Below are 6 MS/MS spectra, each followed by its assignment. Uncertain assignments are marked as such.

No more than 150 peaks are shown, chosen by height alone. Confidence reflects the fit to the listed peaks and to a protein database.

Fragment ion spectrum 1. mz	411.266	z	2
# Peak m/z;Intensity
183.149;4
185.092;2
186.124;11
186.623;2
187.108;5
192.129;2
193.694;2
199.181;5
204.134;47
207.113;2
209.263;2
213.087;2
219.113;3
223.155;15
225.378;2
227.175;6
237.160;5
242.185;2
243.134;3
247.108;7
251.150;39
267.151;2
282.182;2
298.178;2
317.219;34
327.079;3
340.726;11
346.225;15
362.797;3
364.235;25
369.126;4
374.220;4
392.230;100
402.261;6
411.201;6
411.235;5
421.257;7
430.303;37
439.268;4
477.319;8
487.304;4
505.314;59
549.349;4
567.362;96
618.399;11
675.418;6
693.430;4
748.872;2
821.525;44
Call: (fo)-ILHLLGK (confidence 85%)
Mods: formylation on the N-terminus; Bond coverage: 6 of 6; Protein: Coatomer subunit gamma (SEC21, P32074); Protein's organism: Saccharomyces cerevisiae
Ion assignments: y2-H2O 186.12, y2-NH3 187.11, y2 204.13, internal LH-CO 223.16, a2 227.18, b2-H2O 237.16, internal LH 251.15, y3 317.22, y6^2 340.73, a3 364.24, b3-H2O 374.22, b3 392.23, prec-H2O^2 402.26, internal HLLG 421.26, y4 430.30, a4 477.32, b4-H2O 487.30, b4 505.31, y5 567.36, b5 618.40, b6 675.42, prec 821.53

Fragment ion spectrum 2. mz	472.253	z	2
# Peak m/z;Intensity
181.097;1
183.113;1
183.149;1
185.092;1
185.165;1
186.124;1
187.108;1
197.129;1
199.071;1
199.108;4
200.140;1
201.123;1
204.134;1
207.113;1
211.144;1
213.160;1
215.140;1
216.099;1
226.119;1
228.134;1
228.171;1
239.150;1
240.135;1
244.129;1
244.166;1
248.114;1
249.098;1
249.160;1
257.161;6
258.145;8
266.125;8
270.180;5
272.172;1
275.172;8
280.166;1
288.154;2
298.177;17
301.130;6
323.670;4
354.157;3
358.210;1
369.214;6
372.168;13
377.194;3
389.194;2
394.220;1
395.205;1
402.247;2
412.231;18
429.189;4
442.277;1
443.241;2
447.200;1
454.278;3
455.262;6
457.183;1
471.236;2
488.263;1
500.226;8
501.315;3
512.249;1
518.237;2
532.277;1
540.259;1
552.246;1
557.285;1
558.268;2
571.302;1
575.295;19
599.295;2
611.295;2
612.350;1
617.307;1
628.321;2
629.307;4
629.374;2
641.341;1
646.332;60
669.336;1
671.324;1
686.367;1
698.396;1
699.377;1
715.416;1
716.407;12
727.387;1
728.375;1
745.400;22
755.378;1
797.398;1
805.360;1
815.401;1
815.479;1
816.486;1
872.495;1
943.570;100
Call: (fo)-GLVAYHQK (confidence 90%)
Mods: formylation on the N-terminus; Bond coverage: 6 of 7; Protein: Small ribosomal subunit protein uS9A (RPS16A, P0CX51); Protein's organism: Saccharomyces cerevisiae
Ion assignments: b2-H2O 181.10, internal LV-CO 185.17, b2 199.11, internal LV 213.16, y2-H2O 257.16, y2-NH3 258.15, internal HQ 266.13, a3 270.18, y2 275.17, b3-H2O 280.17, y4^2 288.15, b3 298.18, internal YH 301.13, y5^2 323.67, b4 369.21, internal AYH 372.17, y3-H2O 394.22, y3-NH3 395.21, y3 412.23, internal YHQ 429.19, internal VAYH 471.24, internal AYHQ 500.23, b5 532.28, y4-H2O 557.29, y4-NH3 558.27, y4 575.30, y5-NH3 629.31, a6 641.34, y5 646.33, b6 669.34, y6-NH3 728.38, y6 745.40, b7 797.40

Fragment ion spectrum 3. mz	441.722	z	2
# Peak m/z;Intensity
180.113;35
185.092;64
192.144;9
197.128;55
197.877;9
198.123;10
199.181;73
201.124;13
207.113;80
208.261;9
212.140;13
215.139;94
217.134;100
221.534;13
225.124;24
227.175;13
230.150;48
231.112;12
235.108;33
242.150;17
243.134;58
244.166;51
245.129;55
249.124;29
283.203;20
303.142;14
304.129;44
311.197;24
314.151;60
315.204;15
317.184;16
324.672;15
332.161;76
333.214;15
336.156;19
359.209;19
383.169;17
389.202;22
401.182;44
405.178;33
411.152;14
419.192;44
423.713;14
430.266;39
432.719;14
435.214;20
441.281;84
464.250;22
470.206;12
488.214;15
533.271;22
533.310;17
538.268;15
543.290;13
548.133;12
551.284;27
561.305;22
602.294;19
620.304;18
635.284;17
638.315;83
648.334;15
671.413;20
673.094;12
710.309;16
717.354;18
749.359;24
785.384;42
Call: SPFSSFT(-h2o)K (confidence 30%)
Ion assignments: b2 185.09, y2-H2O 212.14, y2 230.15, b3-H2O 314.15, b3 332.16, y3-H2O 359.21, y7-H2O^2 389.20, b4-H2O 401.18, internal SSFT(-h2o) 405.18, b4 419.19, prec-H2O^2 432.72, y4 464.25, b5-H2O 488.21, y5-H2O 533.27, y5 551.28, b6-H2O 635.28

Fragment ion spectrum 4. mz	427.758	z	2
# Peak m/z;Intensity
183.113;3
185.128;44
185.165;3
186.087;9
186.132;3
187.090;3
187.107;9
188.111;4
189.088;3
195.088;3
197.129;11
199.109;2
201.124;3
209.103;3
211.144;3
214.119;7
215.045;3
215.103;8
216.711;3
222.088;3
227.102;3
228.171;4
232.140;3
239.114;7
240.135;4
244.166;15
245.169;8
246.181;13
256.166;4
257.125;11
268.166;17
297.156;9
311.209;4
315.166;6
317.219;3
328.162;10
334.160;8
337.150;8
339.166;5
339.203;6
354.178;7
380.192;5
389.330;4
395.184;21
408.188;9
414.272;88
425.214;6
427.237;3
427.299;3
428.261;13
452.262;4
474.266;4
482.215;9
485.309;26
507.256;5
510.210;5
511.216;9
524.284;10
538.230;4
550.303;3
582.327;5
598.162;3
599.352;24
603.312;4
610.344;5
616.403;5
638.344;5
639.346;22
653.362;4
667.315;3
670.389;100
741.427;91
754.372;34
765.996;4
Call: IAANAPAVK (confidence 99%)
Mods: none; Bond coverage: 7 of 8; Protein: Acetyl-CoA carboxylase, mitochondrial (HFA1, P32874); Protein's organism: Saccharomyces cerevisiae
Ion assignments: b2 185.13, internal AN 186.09, b2+i 186.13, internal AN+i 187.09, a3 228.17, internal APA 240.14, y2 246.18, b3 256.17, internal AAN 257.13, internal PAV 268.17, y3 317.22, internal AANA 328.16, internal APAV 339.20, internal ANAP 354.18, y4 414.27, y5 485.31, y6-NH3 582.33, y6 599.35, y7-NH3 653.36, y7 670.39, y8 741.43

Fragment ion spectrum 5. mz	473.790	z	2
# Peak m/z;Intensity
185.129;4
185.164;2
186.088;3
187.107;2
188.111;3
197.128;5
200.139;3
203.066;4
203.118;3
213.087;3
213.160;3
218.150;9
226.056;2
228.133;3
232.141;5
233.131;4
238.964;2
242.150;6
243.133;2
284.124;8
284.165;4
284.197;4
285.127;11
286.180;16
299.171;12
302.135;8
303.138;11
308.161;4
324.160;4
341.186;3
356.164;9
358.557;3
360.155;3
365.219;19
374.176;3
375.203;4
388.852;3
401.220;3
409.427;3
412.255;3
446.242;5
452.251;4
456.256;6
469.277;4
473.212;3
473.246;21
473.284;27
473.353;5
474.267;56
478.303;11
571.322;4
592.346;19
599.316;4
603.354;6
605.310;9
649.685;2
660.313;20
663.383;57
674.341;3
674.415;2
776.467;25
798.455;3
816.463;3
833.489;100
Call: LGLANLFAK (confidence 99%)
Mods: none; Bond coverage: 7 of 8; Protein: Importin beta SMX1 (SXM1, Q04175); Protein's organism: Saccharomyces cerevisiae
Ion assignments: internal LA 185.13, internal AN 186.09, y2-H2O 200.14, y2 218.15, internal NL 228.13, internal GLA 242.15, b3 284.20, internal LAN 299.17, y3 365.22, internal NLF 375.20, internal LANL 412.26, internal ANLF 446.24, b5-NH3 452.25, b5 469.28, y4 478.30, y5 592.35, y6 663.38, y7 776.47, y8-NH3 816.46, y8 833.49

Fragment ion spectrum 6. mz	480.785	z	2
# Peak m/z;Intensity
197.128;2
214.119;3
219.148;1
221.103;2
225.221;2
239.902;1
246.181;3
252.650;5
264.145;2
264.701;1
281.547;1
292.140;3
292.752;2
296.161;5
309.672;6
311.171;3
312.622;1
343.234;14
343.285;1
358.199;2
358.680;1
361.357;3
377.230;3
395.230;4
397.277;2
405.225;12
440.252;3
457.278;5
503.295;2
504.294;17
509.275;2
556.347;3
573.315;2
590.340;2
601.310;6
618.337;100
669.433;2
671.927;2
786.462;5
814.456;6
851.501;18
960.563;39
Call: HT(-h2o)AIVNPVK (confidence 85%)
Mods: dehydration on T2; Bond coverage: 7 of 8; Protein: Glutamate--tRNA ligase, cytoplasmic (GUS1, P46655); Protein's organism: Saccharomyces cerevisiae
Ion assignments: internal PV 197.13, internal VN 214.12, b2 221.10, y2 246.18, b5^2 252.65, a3 264.15, b3 292.14, b6^2 309.67, internal VNP 311.17, y3 343.23, b7^2 358.20, a4 377.23, b4 405.23, y4-NH3 440.25, y4 457.28, b5 504.29, y5 556.35, a6 590.34, b6-NH3 601.31, b6 618.34, y6 669.43, a8 786.46, b8 814.46, prec 960.56

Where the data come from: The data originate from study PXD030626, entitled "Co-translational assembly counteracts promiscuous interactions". Taxon: Saccharomyces cerevisiae. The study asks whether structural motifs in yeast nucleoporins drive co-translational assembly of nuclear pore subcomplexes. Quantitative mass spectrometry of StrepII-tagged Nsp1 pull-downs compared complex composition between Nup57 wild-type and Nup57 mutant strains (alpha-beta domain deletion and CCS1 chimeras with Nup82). Cleavage enzyme: trypsin. Note that the instrument was Orbitrap Fusion Lumos. Note that fragments of known charge are reported as if singly charged.